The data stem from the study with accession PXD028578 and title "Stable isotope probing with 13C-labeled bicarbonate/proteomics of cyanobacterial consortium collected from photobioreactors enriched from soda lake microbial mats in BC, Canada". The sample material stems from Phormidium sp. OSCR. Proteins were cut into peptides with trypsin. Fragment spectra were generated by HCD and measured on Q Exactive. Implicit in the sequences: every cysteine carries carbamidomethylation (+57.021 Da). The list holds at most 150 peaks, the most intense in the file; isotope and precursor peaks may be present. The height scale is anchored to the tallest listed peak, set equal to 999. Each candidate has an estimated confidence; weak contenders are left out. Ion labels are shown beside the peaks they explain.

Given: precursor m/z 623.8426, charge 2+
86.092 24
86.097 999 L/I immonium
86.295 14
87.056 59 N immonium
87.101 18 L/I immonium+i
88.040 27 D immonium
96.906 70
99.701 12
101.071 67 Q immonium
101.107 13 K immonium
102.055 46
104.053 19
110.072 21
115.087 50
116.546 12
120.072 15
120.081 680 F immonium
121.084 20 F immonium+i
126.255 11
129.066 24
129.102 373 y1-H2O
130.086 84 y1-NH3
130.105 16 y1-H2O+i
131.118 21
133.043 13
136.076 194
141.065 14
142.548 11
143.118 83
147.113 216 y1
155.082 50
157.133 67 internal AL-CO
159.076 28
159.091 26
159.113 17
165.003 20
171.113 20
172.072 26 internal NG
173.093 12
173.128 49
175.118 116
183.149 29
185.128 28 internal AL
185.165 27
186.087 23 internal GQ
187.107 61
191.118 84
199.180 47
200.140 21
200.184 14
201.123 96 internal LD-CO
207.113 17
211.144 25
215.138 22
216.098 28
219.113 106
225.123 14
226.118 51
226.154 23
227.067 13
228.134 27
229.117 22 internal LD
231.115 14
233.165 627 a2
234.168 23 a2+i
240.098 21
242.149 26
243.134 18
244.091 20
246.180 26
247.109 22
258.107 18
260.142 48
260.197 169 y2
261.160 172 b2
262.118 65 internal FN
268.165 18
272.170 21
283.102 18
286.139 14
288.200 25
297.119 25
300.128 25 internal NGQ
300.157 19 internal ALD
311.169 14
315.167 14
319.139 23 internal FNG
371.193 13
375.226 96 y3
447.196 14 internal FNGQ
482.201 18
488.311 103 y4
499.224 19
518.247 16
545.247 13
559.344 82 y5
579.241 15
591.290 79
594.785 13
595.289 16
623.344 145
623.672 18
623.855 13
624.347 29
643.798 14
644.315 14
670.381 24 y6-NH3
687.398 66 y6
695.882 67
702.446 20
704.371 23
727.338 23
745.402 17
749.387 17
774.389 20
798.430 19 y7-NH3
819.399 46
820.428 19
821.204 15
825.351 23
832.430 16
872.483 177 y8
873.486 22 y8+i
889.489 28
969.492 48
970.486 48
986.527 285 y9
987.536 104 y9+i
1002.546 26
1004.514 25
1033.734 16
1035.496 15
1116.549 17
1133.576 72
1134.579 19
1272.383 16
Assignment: IFNGQQALDLK, very high
Mods: none
Chemical formula: C56H91N15O17
Calculated mass: 1245.6717 Da
Matched intensity: 62%
Bond coverage: 8 of 10
Order not shown by the fragments: I1-F2, G4-Q5